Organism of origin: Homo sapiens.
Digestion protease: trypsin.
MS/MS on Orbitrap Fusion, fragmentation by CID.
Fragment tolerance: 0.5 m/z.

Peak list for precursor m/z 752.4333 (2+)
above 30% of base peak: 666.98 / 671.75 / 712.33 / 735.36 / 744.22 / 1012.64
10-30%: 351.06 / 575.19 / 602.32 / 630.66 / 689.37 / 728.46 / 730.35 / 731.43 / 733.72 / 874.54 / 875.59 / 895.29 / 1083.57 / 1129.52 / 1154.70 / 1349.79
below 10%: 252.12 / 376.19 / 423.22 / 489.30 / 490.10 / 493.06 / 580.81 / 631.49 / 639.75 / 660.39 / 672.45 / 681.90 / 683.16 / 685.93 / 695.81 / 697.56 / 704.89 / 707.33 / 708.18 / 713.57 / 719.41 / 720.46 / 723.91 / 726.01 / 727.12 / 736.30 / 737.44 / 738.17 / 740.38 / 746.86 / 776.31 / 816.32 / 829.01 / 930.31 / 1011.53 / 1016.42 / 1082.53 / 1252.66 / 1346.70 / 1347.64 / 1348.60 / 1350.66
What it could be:
* NHVAAHGQSLLK(+229.16) [confident]
PTMs: a TMT 6/10/11-plex tag on K12 | Elemental formula: C63[13C]4H111N20[15N]O18 | Theoretical neutral mass: 1502.8520 Da | Precursor error: -0.0 ppm | Backbone bonds with an ion: 9 of 11 | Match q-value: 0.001
Identified fragments: 376.19 -> y1, 489.30 -> y2, 602.32 -> y3, 689.37 -> y4, 874.54 -> y6, 1011.53 -> y7, 1082.53 -> y8, 1252.66 -> y10, 252.12 -> b2, 351.06 -> b3, 493.06 -> b5, 672.45 -> y4-NH3, 744.22 -> precursor-NH3 2+